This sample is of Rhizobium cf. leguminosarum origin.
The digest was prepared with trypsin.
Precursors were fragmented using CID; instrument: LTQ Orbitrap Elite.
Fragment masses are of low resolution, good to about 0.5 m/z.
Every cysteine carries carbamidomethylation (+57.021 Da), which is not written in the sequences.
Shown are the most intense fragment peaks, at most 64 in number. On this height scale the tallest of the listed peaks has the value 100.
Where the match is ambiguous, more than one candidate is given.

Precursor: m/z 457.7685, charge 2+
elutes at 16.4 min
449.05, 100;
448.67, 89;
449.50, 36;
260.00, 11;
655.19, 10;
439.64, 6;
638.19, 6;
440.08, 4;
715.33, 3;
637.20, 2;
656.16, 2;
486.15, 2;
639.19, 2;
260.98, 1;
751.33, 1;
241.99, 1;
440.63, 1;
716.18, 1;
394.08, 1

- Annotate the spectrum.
  260.00 [y_2]; 715.33 [y_6]; 655.19 [b_6]; 637.20 [b_6-H2O]; 638.19 [b_6-NH3]; 449.05 [precursor-H2O++]; 639.19 [b_6-NH3 isotope]; 656.16 [b_6 isotope]; 716.18 [y_6 isotope]

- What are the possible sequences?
  QATKPEIK (99%)